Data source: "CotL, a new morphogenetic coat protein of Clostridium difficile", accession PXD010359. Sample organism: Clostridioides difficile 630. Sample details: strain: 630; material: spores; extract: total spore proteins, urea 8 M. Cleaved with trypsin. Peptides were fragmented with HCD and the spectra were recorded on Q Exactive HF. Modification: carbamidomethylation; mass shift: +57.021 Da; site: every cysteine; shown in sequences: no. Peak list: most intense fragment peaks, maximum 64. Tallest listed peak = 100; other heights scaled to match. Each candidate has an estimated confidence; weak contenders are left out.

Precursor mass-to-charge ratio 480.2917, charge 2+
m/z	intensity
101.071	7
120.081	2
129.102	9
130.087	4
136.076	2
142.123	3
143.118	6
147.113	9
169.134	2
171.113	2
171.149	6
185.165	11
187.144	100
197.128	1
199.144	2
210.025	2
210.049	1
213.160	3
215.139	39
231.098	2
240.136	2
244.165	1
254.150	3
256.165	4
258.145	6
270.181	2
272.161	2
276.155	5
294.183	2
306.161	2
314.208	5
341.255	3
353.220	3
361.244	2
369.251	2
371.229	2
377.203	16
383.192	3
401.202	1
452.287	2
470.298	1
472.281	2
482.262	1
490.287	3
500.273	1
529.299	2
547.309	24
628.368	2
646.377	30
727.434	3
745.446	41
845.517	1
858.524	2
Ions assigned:
- y1 +K, 147.113
- y2 +E, 276.155
- y3 +T, 377.203
- y4 +L, 490.287
- y5 +G, 547.309
- y6 +V, 646.377
- y7 +V, 745.446
- y8 +L, 858.524
- b2 +TL, 215.139
- b3 +V, 314.208
- b5 +VG, 470.298
- y1-H2O, 129.102
- y1-NH3, 130.087
- y2-H2O, 258.145
- y4-H2O, 472.281
- y5-H2O, 529.299
- y6-H2O, 628.368
- y7-H2O, 727.434
- b2-H2O, 197.128
- b5-H2O, 452.287
- a2, 187.144
- int GL-CO, 143.118
- int GL, 171.113
- int VV-CO, 171.149
- int LV-CO, 185.165
- int VV, 199.144
- int LV, 213.160
- int TE, 231.098
- int GLT-H2O, 254.150
- int VVG, 256.165
- int VGL, 270.181
- int GLT, 272.161
- int LVVG, 369.251
- int VGLT, 371.229
- int GLTE, 401.202
Peptide matches:
1. TLVVGLTEK (confident, 99%)
Calculated mass: 958.5699 Da | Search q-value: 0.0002 | From protein: Serine hydroxymethyltransferase (glyA, Q183G0) | Residues: 395-403 | Protein's organism: Clostridioides difficile | Neutral mass: 958.569 Da | Residues whose order the peaks leave open: none